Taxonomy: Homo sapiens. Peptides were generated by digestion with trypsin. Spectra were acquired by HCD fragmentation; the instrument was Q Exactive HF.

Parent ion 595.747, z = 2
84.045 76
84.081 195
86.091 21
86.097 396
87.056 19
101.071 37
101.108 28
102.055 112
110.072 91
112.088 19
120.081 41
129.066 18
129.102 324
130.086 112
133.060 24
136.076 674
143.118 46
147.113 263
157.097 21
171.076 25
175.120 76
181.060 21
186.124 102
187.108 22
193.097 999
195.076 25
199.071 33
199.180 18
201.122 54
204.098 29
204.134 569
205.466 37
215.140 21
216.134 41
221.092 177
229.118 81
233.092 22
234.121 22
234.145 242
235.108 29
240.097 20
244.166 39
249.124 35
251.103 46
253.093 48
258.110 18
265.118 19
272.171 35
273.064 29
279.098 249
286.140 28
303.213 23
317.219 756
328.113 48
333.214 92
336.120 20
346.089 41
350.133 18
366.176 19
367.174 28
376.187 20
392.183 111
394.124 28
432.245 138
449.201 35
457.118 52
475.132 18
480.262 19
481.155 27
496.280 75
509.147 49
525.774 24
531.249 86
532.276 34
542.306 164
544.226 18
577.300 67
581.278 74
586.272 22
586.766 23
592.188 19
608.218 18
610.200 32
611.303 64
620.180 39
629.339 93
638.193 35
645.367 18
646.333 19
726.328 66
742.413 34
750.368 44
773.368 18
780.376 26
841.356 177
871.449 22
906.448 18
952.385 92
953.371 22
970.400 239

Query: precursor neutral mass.
Result 1189.479 Da; calc: (m/z − 1.00728) × 2.

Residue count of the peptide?
10 residues in total.

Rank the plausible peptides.
GYEDDDYVSK
Confidence: 0.99
Lower-ranked matches: none

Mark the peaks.
193.097  a2
136.076  imm(Y)
129.102  y1-H2O
147.113  y1
234.145  y2
970.400  y8
84.081  imm(K-NH3)
221.092  b2
841.356  y7
102.055  imm(E)
130.086  y1-NH3
952.385  y8-H2O
333.214  y3
84.045  imm(E-H2O)
496.280  y4
726.328  y6
611.303  y5
509.147  int DDDY
346.089  int DDD
216.134  y2-H2O
394.124  int DDY
101.108  imm(K)
953.371  y8-NH3
350.133  b3
475.132  int EDDD

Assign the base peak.
The m/z 193.097 peak is a2, meaning the first 2 residues (GY), charge 1+, minus CO.

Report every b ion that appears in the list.
b2 and b3.

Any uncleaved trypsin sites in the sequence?
No site was missed.